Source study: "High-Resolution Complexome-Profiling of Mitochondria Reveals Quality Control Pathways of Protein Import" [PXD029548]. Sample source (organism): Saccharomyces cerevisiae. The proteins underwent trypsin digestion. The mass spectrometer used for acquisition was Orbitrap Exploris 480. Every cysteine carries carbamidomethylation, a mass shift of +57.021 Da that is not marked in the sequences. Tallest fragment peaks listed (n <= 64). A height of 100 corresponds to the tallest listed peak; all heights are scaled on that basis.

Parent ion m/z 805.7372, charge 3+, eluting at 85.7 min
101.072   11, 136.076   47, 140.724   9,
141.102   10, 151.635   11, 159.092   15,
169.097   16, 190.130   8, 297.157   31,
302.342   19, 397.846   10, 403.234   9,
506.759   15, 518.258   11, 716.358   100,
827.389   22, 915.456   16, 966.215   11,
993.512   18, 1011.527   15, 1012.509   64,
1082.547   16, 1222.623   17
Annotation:
y3 403.234
y4 518.258
y6 716.358
y8 915.456
y9 1012.509
y9^2 506.759
b9 1011.527
y7-NH3 827.389
b9-H2O 993.512
b12-H2O 1222.623
int PA-CO 141.102
int PA 169.097
int PAQ 297.157
Q immonium 101.072
Y immonium 136.076
W immonium 159.092
Possible identities:
1. SSWTLLHSVAASYPAQPTDQQK (90%)
Mods: none
Elemental formula: C107H163N29O35
Theoretical neutral mass: 2414.1866 Da
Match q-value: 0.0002
Species: Saccharomyces cerevisiae
Observed mass: 2414.190 Da
Order not shown by the fragments: S1-V9, A10-Y13, A15-Q16, P17-T18, Q20-K22